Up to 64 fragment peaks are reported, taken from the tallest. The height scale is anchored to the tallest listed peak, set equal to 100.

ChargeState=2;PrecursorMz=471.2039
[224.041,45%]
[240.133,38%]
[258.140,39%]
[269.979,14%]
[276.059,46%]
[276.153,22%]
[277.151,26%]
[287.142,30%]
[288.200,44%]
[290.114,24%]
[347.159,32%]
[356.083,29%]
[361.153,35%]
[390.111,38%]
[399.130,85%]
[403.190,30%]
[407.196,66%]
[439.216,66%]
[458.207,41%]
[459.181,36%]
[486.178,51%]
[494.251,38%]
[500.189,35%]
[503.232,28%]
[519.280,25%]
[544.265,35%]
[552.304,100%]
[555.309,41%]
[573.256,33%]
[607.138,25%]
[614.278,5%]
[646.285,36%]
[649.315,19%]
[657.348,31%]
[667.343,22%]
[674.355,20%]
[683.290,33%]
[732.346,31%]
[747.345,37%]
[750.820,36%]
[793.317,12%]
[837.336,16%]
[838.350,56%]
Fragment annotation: y2 at 276.153, y3 at 439.216, y4 at 552.304, y5 at 667.343, b3 at 390.111, y2-H2O at 258.140, y5-H2O at 649.315
Call: NC[+57.0215]DLYEK, strong, 95%
Modified residues: carbamidomethylation on C2
Calculated monoisotopic mass: 940.3960 Da
Share of listed intensity explained: 20%
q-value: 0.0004
From protein: Albumin (Alb, P07724)
Protein positions: 415-421
Species: Mus musculus
Precursor neutral mass: 940.393 Da
Stretches of unproven order: N1-C2, E6-K7

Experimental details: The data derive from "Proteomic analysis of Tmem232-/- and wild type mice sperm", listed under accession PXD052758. Source species: Mus musculus. Sample details: material: sperm from caudal epididymis; time: 8 weeks old; multiplexed genotypes: Tmem232 knockout and wild type. Digested with trypsin. The experiment used timsTOF Pro as its mass spectrometer. Fragment m/z values are singly charged equivalents where a charge could be assigned, and as recorded otherwise.